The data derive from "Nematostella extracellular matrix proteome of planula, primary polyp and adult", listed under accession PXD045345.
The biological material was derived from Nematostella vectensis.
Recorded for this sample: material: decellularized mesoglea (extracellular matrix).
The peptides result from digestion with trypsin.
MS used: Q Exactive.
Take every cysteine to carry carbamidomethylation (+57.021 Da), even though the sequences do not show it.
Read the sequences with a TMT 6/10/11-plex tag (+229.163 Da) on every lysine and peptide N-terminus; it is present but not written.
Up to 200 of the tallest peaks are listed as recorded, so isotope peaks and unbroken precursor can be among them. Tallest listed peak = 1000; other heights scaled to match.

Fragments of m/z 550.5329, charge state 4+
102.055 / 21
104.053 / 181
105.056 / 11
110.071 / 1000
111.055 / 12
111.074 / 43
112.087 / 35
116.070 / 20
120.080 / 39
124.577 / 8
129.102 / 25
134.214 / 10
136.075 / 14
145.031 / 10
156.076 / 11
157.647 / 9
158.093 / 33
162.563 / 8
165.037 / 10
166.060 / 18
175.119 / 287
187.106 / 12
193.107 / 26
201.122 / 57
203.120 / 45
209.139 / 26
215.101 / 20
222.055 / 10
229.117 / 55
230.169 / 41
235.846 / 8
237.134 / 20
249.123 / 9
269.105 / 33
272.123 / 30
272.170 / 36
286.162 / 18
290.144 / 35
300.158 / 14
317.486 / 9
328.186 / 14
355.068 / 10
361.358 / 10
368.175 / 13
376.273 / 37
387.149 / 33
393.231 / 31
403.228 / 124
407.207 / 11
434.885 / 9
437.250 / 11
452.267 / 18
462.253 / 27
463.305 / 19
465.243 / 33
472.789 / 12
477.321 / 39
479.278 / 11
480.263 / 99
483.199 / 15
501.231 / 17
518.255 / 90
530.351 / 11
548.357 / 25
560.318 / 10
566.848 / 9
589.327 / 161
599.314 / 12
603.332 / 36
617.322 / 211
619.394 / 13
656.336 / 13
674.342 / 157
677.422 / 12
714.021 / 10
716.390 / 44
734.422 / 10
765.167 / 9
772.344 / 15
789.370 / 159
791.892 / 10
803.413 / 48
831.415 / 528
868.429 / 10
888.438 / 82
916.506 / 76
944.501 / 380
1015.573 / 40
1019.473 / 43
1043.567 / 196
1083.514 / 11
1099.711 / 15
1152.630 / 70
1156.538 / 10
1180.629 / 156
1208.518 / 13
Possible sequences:
1) YSHVDLVHMVDGVDIDR: near certain, 99%
Modified residues: only the fixed ones
Precursor mass error: +1.5 ppm
Matched intensity: 86%
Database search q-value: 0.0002
Precursor neutral mass: 2198.102 Da
Order not fixed by the main ion series: none
Ions assigned: 104.053 = M immonium, 105.056 = M immonium iso1, 110.071 = H immonium, 111.074 = H immonium iso1, 112.087 = R-NH3 immonium, 136.075 = Y immonium, 158.093 = y1-NH3, 175.119 = y1, 187.106 = int(VD-CO), 201.122 = int(DL-CO), 209.139 = int(HV-CO), 215.101 = int(VD), 229.117 = int(DL), 230.169 = cleaved tag, 237.134 = int(HV), 269.105 = int(HM), 272.123 = int(VDG), 290.144 = y2, 300.158 = b3-H2O²⁺, 328.186 = int(VDL), 368.175 = int(VHM), 387.149 = int(DGVD), 393.231 = b1, 403.228 = y3, 407.207 = b5-H2O²⁺, 452.267 = a2, 462.253 = b2-H2O, 465.243 = int(HVDL), 480.263 = b2, 483.199 = int(HMVD), 501.231 = y4-NH3, 518.255 = y4, 589.327 = a3, 599.314 = b3-H2O, 617.322 = b3, 656.336 = b9²⁺, 674.342 = y6, 716.390 = b4, 772.344 = y7-NH3, 789.370 = y7, 791.892 = b12²⁺, 831.415 = b5, 888.438 = y8, 916.506 = a6, 944.501 = b6, 1015.573 = a7, 1019.473 = y9, 1043.567 = b7, 1152.630 = a8, 1156.538 = y10, 1180.629 = b8